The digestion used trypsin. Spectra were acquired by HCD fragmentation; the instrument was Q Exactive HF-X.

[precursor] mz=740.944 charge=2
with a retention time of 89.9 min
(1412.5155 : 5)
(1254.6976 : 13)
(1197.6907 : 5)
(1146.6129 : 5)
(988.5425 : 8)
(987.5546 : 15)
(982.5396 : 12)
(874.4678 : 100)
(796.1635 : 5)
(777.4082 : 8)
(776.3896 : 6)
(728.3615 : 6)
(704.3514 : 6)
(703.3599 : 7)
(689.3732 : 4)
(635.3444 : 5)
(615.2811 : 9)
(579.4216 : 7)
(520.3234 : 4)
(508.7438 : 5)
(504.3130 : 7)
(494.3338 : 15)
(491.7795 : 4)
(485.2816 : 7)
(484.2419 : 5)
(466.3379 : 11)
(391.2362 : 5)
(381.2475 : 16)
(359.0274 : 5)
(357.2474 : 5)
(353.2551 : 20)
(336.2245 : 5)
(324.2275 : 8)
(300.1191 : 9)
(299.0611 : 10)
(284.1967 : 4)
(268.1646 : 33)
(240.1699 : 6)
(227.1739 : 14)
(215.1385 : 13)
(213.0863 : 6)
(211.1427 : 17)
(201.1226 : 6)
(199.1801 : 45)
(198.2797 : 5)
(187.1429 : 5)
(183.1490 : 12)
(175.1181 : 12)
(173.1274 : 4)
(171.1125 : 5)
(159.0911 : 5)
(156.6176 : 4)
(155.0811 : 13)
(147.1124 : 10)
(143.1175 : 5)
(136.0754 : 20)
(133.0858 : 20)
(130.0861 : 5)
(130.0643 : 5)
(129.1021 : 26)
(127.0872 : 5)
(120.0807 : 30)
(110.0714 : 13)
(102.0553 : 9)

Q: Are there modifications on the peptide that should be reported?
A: No modifications to list.

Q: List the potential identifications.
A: LLGPLLPASDLMLK
Probability correct: 99%
Close rivals: none

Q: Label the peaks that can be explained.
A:
* 129.10 = y1-H2O
* 130.09 = y1-NH3
* 147.11 = y1
* 199.18 = a2
* 227.17 = b2
* 268.16 = internal LGP
* 284.20 = b3
* 324.23 = internal PLL
* 353.26 = a4
* 381.25 = b4
* 391.24 = y3
* 466.34 = a5
* 484.24 = internal PASDL
* 485.28 = y9-H2O^2+
* 494.33 = b5
* 504.31 = y4
* 615.28 = internal PASDLM
* 777.41 = y7
* 874.47 = y8
* 987.55 = y9
* 1197.69 = y11
* 1254.70 = y12

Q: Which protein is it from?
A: Glucocorticoid-induced transcript 1 protein (GLCCI1, Q86VQ1), residues 465 to 478.

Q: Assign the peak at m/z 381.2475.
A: The annotation at m/z 381.2475 is b4, which stands for the first 4 residues (LLGP), charge 1+.

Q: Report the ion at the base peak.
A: It is y8 at m/z 874.4678: the last 8 residues (PASDLMLK), charge 1+.